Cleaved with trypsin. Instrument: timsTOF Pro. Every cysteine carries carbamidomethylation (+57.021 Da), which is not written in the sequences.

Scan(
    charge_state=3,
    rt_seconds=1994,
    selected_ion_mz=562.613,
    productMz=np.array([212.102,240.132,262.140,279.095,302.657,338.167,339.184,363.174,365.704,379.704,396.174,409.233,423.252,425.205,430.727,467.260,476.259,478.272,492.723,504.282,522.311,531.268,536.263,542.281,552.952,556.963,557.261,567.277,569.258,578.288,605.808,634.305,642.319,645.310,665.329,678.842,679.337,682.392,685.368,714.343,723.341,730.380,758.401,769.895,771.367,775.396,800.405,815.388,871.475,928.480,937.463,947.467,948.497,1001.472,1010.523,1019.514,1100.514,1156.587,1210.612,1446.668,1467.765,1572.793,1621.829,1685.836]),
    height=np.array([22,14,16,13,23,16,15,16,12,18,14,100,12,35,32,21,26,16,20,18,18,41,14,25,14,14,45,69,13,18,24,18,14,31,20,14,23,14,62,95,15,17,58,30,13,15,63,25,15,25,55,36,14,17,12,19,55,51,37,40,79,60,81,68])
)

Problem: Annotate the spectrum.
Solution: 409.233 y3+, 522.311 y4+, 685.368 y5+, 800.405 y6+, 947.467 y7+, 578.288 y9++, 642.319 y10++, 1467.765 y12+, 769.895 y13++, 531.268 b5+, 1001.472 y8-NH3+, 467.260 b5-CH4SO+, 492.723 b9-NH3++, 1100.514 b10-CH4SO+

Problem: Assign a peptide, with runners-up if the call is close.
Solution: M[Oxidation]ALAQHAFDYLPHR
Probability correct: 0.99
Probable second peptide in the scan: LPQHPNALTFAAYDK [z=3] - 262.140 y2+, 425.205 y3+, 476.259 b4+, 567.277 y5+, 714.343 y6+, 815.388 y7+, 871.475 b8+, 928.480 y8+, 1210.612 y11+